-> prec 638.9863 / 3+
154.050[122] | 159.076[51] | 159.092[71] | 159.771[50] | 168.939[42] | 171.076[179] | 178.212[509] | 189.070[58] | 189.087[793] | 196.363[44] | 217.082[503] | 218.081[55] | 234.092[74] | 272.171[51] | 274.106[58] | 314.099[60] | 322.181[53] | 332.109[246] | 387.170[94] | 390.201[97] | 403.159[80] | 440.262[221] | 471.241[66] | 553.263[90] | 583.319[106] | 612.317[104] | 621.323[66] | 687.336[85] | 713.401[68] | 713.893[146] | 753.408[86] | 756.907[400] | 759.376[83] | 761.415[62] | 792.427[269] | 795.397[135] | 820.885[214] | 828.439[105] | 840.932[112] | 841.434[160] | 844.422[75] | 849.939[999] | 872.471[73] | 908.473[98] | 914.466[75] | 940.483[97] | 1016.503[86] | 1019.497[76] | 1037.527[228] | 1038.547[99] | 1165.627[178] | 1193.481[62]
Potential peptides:
#1 SEDASFLKELNKYNEK - 99%
Formula: C84H131N21O30
Precursor error: -0.0 ppm
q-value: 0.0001
Neutral mass: 1913.937 Da
Labelled peaks: {"390.201": "y3", "553.263": "y4", "795.397": "y6", "908.473": "y7", "1037.527": "y8", "1165.627": "y9", "583.319": "y9++", "713.401": "y11++", "756.907": "y12++", "792.427": "y13++", "849.939": "y14++", "914.466": "y15++", "217.082": "b2", "332.109": "b3", "840.932": "y14-H2O++", "841.434": "y14-NH3++", "314.099": "b3-H2O", "189.087": "a2", "159.076": "internal AS", "274.106": "internal DAS"}

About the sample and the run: This sample is of Macaca mulatta origin. Conditions of this sample: material: depleted plasma; health: cortical injury of primary motor cortex; time: 14 days after injury (before second infusion). Enzyme used for proteolysis: trypsin. Fragmentation by HCD; spectra measured on Orbitrap Fusion Lumos.